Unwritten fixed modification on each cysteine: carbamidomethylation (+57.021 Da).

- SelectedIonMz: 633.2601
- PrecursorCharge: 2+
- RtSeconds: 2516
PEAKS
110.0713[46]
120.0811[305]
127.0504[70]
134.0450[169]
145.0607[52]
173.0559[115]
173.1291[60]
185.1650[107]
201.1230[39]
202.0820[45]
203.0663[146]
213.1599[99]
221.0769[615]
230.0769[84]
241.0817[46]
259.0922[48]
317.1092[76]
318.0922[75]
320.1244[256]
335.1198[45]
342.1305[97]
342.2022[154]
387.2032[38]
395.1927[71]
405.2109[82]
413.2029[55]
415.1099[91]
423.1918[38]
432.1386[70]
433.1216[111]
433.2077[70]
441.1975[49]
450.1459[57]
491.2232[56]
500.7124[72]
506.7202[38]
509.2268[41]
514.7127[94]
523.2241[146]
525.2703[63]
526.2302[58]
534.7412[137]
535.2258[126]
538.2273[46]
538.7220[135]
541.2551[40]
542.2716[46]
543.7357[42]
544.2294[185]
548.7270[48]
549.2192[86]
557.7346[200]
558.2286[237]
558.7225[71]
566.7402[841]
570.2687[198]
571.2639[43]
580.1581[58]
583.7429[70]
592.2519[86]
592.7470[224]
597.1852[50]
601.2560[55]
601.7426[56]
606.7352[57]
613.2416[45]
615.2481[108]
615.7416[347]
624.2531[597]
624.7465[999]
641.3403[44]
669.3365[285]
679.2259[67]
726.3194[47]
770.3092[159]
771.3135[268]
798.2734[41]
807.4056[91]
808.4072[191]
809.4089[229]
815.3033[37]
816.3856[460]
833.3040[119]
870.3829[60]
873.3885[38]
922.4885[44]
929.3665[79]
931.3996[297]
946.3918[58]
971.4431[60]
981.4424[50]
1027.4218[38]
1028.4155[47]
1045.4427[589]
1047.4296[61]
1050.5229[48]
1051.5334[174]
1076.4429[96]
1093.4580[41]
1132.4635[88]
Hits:
  GDFIHVM[Oxidation]DNSD, 99%
Modified residues: oxidation on M7 | Formula: C52H76N14O21S | Calculated monoisotopic mass: 1264.5030 Da | Intensity explained: 61% | Species: Homo sapiens | Neutral mass: 1264.506 Da | Order not shown by the fragments: G1-D2
What each peak is: {"110.0713": "immonium H", "120.0811": "immonium F", "134.0450": "y1", "145.0607": "a2", "173.0559": "b2", "202.0820": "internal NS", "203.0663": "y2-H2O", "221.0769": "y2", "230.0769": "internal DN", "317.1092": "y3-H2O", "318.0922": "y3-NH3", "320.1244": "b3", "335.1198": "y3", "405.2109": "a4", "432.1386": "y4-H2O", "433.1216": "y4-NH3", "433.2077": "b4", "450.1459": "y4", "514.7127": "b9-NH3++", "523.2241": "b9++", "538.2273": "y9-H2O++", "538.7220": "y9-NH3++", "542.2716": "a5", "557.7346": "b10-H2O++", "558.2286": "b10-NH3++", "566.7402": "b10++", "570.2687": "b5", "580.1581": "y5-NH3", "597.1852": "y5", "601.2560": "precursor-CH4SO++", "624.2531": "precursor-H2O++", "624.7465": "precursor-NH3++", "641.3403": "a6", "669.3365": "b6", "679.2259": "y6-NH3", "815.3033": "y7-H2O", "833.3040": "y7", "929.3665": "y8-NH3", "931.3996": "b8", "946.3918": "y8", "981.4424": "b9-CH4SO", "1027.4218": "b9-H2O", "1028.4155": "b9-NH3", "1045.4427": "b9", "1076.4429": "y9-NH3", "1093.4580": "y9", "1132.4635": "b10"}

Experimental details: Derived from Homo sapiens. Fragmentation: HCD.